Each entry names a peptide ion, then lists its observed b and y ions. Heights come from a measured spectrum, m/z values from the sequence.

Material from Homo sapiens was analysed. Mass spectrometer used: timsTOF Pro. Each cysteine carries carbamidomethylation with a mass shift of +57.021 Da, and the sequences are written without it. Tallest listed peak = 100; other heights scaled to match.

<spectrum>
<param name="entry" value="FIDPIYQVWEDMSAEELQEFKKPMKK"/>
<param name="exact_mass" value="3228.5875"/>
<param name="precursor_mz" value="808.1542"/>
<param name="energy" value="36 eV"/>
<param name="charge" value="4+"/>
<MZ>376.187 473.239 503.301 582.334 586.324 631.396 703.397 749.387 803.437 846.953 877.445 912.473 969.987 976.514 1034.508 1035.602 1127.548 1162.593 1163.661 1177.082 1241.111 1276.745 1322.643</MZ>
<intensity>30 49 41 30 54 31 17 43 71 54 19 49 100 31 38 21 67 20 25 22 52 29 32</intensity>
<label>"b3" "b4" "y4" "y9^2" "b5" "y5" "y11^2" "b6" "y13^2" "y14^2" "b7" "y15^2" "y16^2" "b8" "y17^2" "y8" "y18^2" "b9" "y9" "y19^2" "y20^2" "y10" "y21^2"</label>
</spectrum>

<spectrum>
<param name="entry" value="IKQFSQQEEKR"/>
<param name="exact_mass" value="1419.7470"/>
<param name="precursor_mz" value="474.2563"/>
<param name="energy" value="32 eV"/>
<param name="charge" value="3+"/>
<MZ>303.214 432.257 526.262 561.299 654.339 689.358 817.416 904.448 1051.517</MZ>
<intensity>56 40 100 66 48 45 59 26 55</intensity>
<label>"y2" "y3" "y8^2" "y4" "y10^2" "y5" "y6" "y7" "y8"</label>
</spectrum>

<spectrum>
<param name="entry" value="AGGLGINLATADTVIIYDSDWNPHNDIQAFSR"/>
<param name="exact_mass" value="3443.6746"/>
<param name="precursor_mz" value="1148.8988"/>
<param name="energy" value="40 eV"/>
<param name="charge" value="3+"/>
<MZ>469.277 696.404 767.441 1155.600 1289.104</MZ>
<intensity>52 62 100 42 69</intensity>
<label>"b6" "b8" "b9" "b13" "y22^2"</label>
</spectrum>

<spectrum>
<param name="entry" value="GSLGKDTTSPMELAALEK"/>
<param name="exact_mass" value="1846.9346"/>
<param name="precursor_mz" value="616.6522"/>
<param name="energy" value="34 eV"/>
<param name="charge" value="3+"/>
<MZ>276.155 389.239 443.261 460.277 501.270 531.314 558.288 644.398 659.336 703.348 773.440 847.416 904.481 1001.534</MZ>
<intensity>31 63 56 64 14 32 38 47 100 53 63 6 27 35</intensity>
<label>"y2" "y3" "b5" "y4" "y9^2" "y5" "b6" "y6" "b7" "y13^2" "y7" "b9" "y8" "y9"</label>
</spectrum>

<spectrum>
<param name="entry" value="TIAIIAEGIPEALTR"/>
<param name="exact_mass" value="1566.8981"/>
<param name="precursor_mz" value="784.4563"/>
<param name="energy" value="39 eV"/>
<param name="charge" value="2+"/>
<MZ>215.139 286.176 399.260 512.344 686.383 769.445 856.489 985.531 1056.568 1169.652</MZ>
<intensity>97 70 61 100 30 63 29 16 32 39</intensity>
<label>"b2" "b3" "b4" "b5" "y6" "b8" "y8" "y9" "y10" "y11"</label>
</spectrum>

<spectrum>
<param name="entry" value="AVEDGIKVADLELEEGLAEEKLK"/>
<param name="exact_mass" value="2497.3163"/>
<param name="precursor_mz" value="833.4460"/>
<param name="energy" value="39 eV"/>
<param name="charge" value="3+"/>
<MZ>260.197 444.263 517.334 556.303 620.825 629.848 677.367 694.369 717.414 741.888 806.409 808.425 812.451 830.498 843.943 883.488 887.520 998.515 1016.562 1111.599 1145.605 1176.613 1240.642</MZ>
<intensity>49 72 50 56 50 66 15 100 58 73 42 60 9 27 80 16 44 58 27 35 26 56 20</intensity>
<label>"y2" "y8^2" "y4" "b11^2" "b12^2" "y11^2" "b13^2" "y12^2" "y6" "b14^2" "b15^2" "y14^2" "b8" "y7" "y15^2" "b9" "y8" "b10" "y9" "b11" "y10" "b22^2" "b12"</label>
</spectrum>

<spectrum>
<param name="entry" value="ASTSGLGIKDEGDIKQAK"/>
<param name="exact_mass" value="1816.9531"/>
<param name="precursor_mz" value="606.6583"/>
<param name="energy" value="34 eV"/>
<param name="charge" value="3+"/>
<MZ>346.208 404.178 474.303 517.262 566.304 587.388 651.357 736.409 779.925 830.449 873.965 888.479 1003.505</MZ>
<intensity>21 91 38 75 79 18 91 53 62 100 7 60 36</intensity>
<label>"y3" "b5" "y4" "b6" "y10^2" "y5" "y12^2" "y14^2" "y15^2" "y16^2" "y17^2" "y8" "y9"</label>
</spectrum>

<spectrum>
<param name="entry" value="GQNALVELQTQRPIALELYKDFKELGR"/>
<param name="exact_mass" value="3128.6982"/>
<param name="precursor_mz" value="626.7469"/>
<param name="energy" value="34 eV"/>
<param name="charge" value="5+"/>
<MZ>345.224 474.267 484.251 496.780 583.320 634.854 669.860 712.362 749.430 791.435 847.977 864.457 896.504 992.552 1038.584 1155.616 1435.765</MZ>
<intensity>45 50 76 100 69 60 85 35 22 65 81 64 97 35 59 45 8</intensity>
<label>"y3" "y4" "b5" "y8^2" "b6" "y10^2" "b12^2" "b7" "y6" "y13^2" "y14^2" "y7" "y15^2" "y8" "y17^2" "y9" "b13"</label>
</spectrum>

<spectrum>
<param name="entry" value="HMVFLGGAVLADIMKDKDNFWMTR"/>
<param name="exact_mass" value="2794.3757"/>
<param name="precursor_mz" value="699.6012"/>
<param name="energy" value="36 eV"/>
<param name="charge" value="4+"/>
<MZ>269.107 276.167 343.178 368.175 371.689 407.207 407.207 515.244 593.286 628.328 670.824 742.370 792.887 813.408 850.400 885.919 912.476 942.461 991.995 1025.560 1084.535 1097.520 1141.077 1211.624 1212.547</MZ>
<intensity>68 98 16 44 57 29 54 78 29 20 82 100 36 25 57 51 29 62 81 7 49 28 20 57 15</intensity>
<label>"b2" "y2" "b6^2" "b3" "b7^2" "y3" "b8^2" "b4" "y4" "b5" "y10^2" "b7" "y12^2" "b8" "y13^2" "y14^2" "b9" "y15^2" "y16^2" "b10" "y19^2" "y8" "y20^2" "b12" "y9"</label>
</spectrum>

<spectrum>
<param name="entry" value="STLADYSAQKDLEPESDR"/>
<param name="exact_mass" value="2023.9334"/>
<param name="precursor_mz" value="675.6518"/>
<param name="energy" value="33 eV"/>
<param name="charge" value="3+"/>
<MZ>290.146 377.178 480.717 506.221 603.273 687.828 711.841 732.316 738.330 760.367 769.360 809.368 826.874 845.400 862.392 918.934 960.427 1088.522 1216.580 1374.650</MZ>
<intensity>6 49 6 63 100 67 6 14 46 52 51 30 65 61 56 84 42 41 43 24</intensity>
<label>"y2" "y3" "y8^2" "y4" "y5" "y12^2" "b13^2" "y6" "b7" "b14^2" "y13^2" "b8" "y14^2" "y7" "y15^2" "y16^2" "y8" "y9" "y10" "y12"</label>
</spectrum>

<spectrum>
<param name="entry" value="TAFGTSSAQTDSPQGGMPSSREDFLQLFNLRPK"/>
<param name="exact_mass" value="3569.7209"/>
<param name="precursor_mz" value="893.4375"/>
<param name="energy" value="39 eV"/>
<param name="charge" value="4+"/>
<MZ>478.230 565.262 723.331 774.462 887.546 974.026 1015.605 1039.546 1068.057 1096.568 1275.757 1664.289</MZ>
<intensity>86 60 20 77 37 77 43 77 62 100 45 10</intensity>
<label>"b5" "b6" "b8" "y6" "y7" "y16^2" "y8" "y17^2" "y18^2" "y19^2" "y10" "b31^2"</label>
</spectrum>

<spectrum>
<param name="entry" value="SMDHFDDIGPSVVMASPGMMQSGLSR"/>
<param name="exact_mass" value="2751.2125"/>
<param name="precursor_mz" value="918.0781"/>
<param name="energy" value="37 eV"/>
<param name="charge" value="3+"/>
<MZ>509.700 519.289 532.255 575.771 601.743 618.234 647.347 651.277 676.810 700.811 726.344 733.261 766.331 778.388 801.850 845.366 909.428 961.372 966.450 1018.393 1063.502 1150.534 1202.478 1221.571 1301.547 1352.612 1400.615 1602.693</MZ>
<intensity>72 60 53 100 69 30 42 58 30 61 41 31 40 9 45 27 44 44 28 24 41 32 35 26 31 26 24 45</intensity>
<label>"b9^2" "y5" "y10^2" "y11^2" "b11^2" "b5" "y6" "b12^2" "y13^2" "b13^2" "y14^2" "b6" "b14^2" "y7" "b15^2" "b16^2" "y8" "b8" "y9" "b9" "y10" "y11" "b11" "y12" "b12" "y13" "b13" "b15"</label>
</spectrum>